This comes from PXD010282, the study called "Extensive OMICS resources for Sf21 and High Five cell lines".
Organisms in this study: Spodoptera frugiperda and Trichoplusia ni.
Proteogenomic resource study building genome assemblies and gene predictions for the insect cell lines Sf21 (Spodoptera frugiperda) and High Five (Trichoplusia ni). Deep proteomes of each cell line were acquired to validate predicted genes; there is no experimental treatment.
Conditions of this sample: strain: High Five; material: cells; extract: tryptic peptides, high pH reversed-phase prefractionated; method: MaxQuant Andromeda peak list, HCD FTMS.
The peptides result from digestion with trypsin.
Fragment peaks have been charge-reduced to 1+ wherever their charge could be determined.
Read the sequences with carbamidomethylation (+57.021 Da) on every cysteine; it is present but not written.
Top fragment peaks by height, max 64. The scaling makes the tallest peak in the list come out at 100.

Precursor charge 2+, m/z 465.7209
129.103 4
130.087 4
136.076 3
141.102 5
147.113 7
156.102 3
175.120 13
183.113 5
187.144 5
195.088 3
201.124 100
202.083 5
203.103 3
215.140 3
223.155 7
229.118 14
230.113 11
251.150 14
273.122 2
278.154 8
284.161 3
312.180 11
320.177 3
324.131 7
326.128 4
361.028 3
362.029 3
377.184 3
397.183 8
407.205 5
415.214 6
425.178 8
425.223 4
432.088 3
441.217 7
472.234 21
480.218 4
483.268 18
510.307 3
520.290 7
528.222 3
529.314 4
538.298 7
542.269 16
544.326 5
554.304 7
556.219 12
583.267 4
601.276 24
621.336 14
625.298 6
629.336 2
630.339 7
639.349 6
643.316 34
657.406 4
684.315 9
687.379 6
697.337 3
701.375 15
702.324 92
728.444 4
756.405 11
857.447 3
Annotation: 147.113 y1; 278.154 y2; 415.214 y3; 472.234 y4; 601.276 y5; 702.324 y6; 229.118 b2; 129.103 y1-H2O; 130.087 y1-NH3; 583.267 y5-H2O; 684.315 y6-H2O; 201.124 a2; 187.144 int LT-CO; 195.088 int GH; 215.140 int LT; 324.131 int EGH; 326.128 int GHM; 425.178 int TEGH
Leading candidate: DLTEGHMK, 99%
Modifications: none | Calculated mass: 929.4277 Da | Mass error: -0.5 ppm | Explained intensity: 50% | Bond coverage: 6 of 7 | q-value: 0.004 | Measured neutral mass: 929.427 Da | Peptide ends: one end was not made by the enzyme | Stretches of unproven order: D1-L2